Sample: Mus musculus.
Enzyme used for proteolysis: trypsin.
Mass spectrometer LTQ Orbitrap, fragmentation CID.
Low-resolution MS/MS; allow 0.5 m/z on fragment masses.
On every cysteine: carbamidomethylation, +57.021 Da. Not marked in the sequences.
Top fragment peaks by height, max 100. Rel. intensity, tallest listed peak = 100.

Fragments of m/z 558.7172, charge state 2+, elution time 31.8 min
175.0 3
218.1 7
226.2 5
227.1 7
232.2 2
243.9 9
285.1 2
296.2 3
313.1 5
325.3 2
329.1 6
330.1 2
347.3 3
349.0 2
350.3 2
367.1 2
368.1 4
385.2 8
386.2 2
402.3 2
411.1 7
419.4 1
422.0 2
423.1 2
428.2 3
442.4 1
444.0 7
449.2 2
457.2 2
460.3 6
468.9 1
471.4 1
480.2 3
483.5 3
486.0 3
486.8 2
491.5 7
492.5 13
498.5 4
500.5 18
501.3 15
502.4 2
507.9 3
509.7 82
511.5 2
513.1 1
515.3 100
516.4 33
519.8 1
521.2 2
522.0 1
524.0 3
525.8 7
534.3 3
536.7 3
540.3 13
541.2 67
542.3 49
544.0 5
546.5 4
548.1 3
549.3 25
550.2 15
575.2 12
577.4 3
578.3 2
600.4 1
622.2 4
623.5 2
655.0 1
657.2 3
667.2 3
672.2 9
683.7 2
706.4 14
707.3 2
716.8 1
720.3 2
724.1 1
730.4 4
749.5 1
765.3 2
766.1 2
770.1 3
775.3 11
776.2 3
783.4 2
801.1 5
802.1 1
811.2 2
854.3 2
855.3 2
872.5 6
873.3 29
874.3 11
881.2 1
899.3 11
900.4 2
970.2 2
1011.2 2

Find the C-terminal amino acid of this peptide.
Lysine, symbol K.

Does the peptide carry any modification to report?
Yes, the peptide has phosphorylation on S3.

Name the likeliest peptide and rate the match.
DQS[Phospho]MDLEAK
Estimated confidence: secure

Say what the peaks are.
y2: 218.1
b2-H2O: 226.2
b2-NH3: 227.1
b2: 243.9
b3-H3PO4: 313.1
y3: 347.3
b3: 411.1
b4-H3PO4: 444.0
y4: 460.3
y8-H2O++: 492.5
y8++: 501.3
prec-H3PO4++: 509.7
y5: 575.2
b5: 657.2
b6-H3PO4: 672.2
y6: 706.4
y6 M+1: 707.3
b6: 770.1
y7-H3PO4: 775.3
y7-H3PO4 M+1: 776.2
y7-H2O: 855.3
b8-H3PO4: 872.5
y7: 873.3
y7 M+1: 874.3
b7: 899.3
b7 M+1: 900.4

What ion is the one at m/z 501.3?
m/z 501.3 = y8++; the last 8 residues (QSMDLEAK), charge 2+.